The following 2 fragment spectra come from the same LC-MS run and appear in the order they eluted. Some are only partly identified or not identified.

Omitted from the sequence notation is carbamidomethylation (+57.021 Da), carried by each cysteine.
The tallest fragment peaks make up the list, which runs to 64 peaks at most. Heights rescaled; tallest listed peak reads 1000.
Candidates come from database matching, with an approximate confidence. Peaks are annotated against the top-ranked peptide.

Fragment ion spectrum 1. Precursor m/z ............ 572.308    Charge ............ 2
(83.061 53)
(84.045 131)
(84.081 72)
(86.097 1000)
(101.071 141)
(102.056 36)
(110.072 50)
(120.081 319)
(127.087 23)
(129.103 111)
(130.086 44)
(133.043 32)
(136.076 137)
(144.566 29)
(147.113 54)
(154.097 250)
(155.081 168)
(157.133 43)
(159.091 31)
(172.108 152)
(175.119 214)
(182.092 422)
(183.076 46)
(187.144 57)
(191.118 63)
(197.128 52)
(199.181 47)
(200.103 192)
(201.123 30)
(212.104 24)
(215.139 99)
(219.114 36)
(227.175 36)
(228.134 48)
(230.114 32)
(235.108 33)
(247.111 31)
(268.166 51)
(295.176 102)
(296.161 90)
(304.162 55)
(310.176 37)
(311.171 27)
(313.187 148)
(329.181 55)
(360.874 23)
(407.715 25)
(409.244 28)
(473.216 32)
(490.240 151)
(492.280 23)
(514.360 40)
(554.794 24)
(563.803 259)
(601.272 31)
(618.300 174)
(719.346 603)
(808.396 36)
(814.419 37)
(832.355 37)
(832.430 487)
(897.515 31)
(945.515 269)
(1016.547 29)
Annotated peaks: no ion series assigned
Candidate peptides: unassigned
Measured neutral mass: 1142.601 Da

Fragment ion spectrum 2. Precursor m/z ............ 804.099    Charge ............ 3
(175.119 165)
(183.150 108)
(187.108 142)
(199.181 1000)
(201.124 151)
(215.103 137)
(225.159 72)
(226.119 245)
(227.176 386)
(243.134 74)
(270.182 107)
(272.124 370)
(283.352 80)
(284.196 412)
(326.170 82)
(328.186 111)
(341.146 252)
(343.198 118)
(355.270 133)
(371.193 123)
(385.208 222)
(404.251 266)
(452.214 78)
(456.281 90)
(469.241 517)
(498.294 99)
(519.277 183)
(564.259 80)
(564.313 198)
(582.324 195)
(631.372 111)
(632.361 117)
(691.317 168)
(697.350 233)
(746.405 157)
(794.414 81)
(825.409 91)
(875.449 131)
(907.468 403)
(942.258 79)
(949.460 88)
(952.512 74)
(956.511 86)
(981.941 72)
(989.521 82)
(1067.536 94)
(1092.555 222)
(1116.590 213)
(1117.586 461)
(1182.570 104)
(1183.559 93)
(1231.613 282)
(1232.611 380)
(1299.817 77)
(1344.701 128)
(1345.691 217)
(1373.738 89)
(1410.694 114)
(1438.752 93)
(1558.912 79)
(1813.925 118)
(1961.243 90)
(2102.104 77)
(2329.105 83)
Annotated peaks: no ion series assigned
Candidate peptides: not identified
Measured neutral mass: 2409.275 Da

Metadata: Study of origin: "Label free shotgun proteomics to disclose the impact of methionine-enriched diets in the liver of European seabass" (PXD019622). Biological source: Dicentrarchus labrax. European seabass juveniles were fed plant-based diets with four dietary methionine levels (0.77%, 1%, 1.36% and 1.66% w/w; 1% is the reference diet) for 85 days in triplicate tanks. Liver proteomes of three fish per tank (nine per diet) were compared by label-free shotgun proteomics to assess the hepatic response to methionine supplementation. Sample details: material: liver; time: 85 days of feeding. The peptides result from digestion with trypsin. Spectra from Q Exactive.